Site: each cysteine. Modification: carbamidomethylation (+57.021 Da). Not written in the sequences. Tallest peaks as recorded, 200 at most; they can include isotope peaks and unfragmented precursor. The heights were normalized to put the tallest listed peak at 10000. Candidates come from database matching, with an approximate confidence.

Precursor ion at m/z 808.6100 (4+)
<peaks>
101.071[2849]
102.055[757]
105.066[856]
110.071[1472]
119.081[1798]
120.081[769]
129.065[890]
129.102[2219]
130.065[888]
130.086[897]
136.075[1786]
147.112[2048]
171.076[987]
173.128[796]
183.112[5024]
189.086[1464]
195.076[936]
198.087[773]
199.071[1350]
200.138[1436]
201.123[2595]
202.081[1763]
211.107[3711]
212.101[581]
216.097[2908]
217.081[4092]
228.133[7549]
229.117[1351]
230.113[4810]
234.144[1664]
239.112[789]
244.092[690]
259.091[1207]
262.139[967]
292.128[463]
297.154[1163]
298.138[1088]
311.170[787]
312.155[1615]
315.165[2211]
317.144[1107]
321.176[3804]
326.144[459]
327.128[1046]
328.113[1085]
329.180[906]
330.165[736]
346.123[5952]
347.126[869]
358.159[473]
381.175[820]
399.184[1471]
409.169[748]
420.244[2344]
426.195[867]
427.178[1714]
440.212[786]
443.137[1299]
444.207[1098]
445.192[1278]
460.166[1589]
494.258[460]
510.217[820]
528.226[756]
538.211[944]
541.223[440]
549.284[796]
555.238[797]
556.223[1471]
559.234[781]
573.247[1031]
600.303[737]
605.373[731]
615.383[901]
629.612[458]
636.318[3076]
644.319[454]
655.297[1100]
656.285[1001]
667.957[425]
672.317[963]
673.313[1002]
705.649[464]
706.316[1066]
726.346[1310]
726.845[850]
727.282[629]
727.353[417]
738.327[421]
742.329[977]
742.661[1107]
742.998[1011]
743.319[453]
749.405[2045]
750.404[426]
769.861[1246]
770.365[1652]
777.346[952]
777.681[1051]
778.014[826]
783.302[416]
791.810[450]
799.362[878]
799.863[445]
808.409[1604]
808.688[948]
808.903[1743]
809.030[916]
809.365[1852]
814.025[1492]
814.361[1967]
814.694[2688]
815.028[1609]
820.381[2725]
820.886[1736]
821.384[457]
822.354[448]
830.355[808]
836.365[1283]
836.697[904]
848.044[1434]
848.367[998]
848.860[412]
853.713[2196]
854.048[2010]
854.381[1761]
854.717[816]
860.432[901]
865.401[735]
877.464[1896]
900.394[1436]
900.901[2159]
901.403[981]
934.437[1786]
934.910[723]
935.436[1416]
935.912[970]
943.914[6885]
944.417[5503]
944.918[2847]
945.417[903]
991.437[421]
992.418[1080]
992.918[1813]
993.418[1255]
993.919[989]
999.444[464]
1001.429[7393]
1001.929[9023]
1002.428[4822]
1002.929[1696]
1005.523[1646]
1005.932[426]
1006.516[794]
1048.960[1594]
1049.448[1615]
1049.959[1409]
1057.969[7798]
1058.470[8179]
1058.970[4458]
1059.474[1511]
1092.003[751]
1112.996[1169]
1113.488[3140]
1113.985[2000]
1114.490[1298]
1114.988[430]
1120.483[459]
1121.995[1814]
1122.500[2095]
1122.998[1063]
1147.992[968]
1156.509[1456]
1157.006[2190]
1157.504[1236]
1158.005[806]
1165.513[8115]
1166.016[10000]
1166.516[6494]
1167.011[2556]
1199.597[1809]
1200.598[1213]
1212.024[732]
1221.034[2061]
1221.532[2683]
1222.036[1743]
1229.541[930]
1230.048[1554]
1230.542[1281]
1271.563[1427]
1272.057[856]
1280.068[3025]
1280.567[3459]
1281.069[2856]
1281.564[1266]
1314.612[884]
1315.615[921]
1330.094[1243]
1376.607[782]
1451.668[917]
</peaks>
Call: LNSEEVTQSQLDSCTSHDGHQQLSEVSSK via the M+1 peak
Posterior probability: 60%
Other possibilities: LNSEEVTQ(+0.98)SQLDSCTSHDGHQQLSEVSSK, 30%
Protein match: Trimethylguanosine synthase (TGS1, Q96RS0); Residues: 326-354; Protein's organism: Homo sapiens; Neutral mass: 3230.411 Da (M+1 peak)
Identified fragments for the leading candidate: 101.071 Q immonium; 102.055 E immonium; 110.071 H immonium; 129.102 y1-H2O; 130.086 y1-NH3; 147.112 y1; 171.076 TS-H2O internal; 173.128 VT-CO internal; 183.112 VT-H2O internal; 189.086 TS internal; 198.087 QS-H2O internal; 199.071 SE-H2O internal; 200.138 a2; 201.123 VT internal; 202.081 NS internal; 211.107 b2-NH3; 212.101 TQ-H2O internal; 216.097 QS internal; 217.081 SE internal; 228.133 b2; 229.117 EV internal; 230.113 TQ internal; 234.144 y2; 259.091 EE internal; 297.154 b3-H2O; 298.138 b3-NH3; 311.170 VTQ-H2O internal; 312.155 EVT-H2O internal; 315.165 b3; 317.144 TQS internal; 321.176 y3; 326.144 TSH internal; 328.113 SEE-H2O internal; 329.180 VTQ internal; 330.165 EVT internal; 346.123 SEE internal; 347.126 SEE internal 13C; 358.159 EEV internal; 420.244 y4; 426.195 b4-H2O; 427.178 b4-NH3; 444.207 b4; 445.192 SEEV internal; 460.166 NSEE internal; 494.258 y9-H2O^2; 549.284 y5; 555.238 b5-H2O; 556.223 b5-NH3; 573.247 b5; 600.303 y11^2; 629.612 y17^3; 636.318 y6; 644.319 a6; 655.297 b6-NH3; 667.957 y18^3; 672.317 b6; 705.649 y19^3; 726.346 y13^2; 726.845 y13^2 13C; 727.353 y13^2 13C2; 749.405 y7; 750.404 y7 13C; 769.861 y14^2; 770.365 y14^2 13C; 777.346 y21^3; 777.681 y21^3 13C; 778.014 y21^3 13C2; 820.381 y15^2; 820.886 y15^2 13C; 821.384 y15^2 13C2; 853.713 y23^3; 854.048 y23^3 13C; 854.381 y23^3 13C2; 854.717 y23^3 13C3; 860.432 y8-NH3; 877.464 y8; 900.394 y16^2; 900.901 y16^2 13C; 901.403 y16^2 13C2; 934.910 y17-H2O^2; 943.914 y17^2; 944.417 y17^2 13C; 944.918 y17^2 13C2; 945.417 y17^2 13C3; 992.418 y18-H2O^2; 992.918 y18-NH3^2; 993.418 y18-NH3^2 13C; 993.919 y18-NH3^2 13C2; 1001.429 y18^2; 1001.929 y18^2 13C; 1002.428 y18^2 13C2; 1002.929 y18^2 13C3; 1005.523 y9; 1048.960 y19-H2O^2; 1049.448 y19-NH3^2; 1057.969 y19^2; 1058.470 y19^2 13C; 1058.970 y19^2 13C2; 1059.474 y19^2 13C3; 1112.996 y20-H2O^2; 1113.488 y20-H2O^2 13C; 1113.985 y20-H2O^2 13C2; 1114.490 y20-H2O^2 13C3; 1121.995 y20^2; 1122.500 y20^2 13C; 1122.998 y20^2 13C2; 1156.509 y21-H2O^2; 1157.006 y21-H2O^2 13C; 1157.504 y21-H2O^2 13C2; 1158.005 y21-H2O^2 13C3; 1165.513 y21^2; 1166.016 y21^2 13C; 1166.516 y21^2 13C2; 1167.011 y21^2 13C3; 1199.597 y11; 1200.598 y11 13C; 1221.034 y22-NH3^2; 1221.532 y22-NH3^2 13C; 1222.036 y22-NH3^2 13C2; 1229.541 y22^2; 1230.048 y22^2 13C; 1230.542 y22^2 13C2; 1271.563 y23-NH3^2; 1272.057 y23-NH3^2 13C; 1280.068 y23^2; 1280.567 y23^2 13C; 1281.069 y23^2 13C2; 1281.564 y23^2 13C3; 1314.612 y12; 1315.615 y12 13C; 1451.668 y13

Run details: This one is from Homo sapiens. The sample: strain: HEK293; material: cells; extract: total proteome; method: SILAC labelling; fraction: 11. For digestion, trypsin was used. Acquired with HCD fragmentation.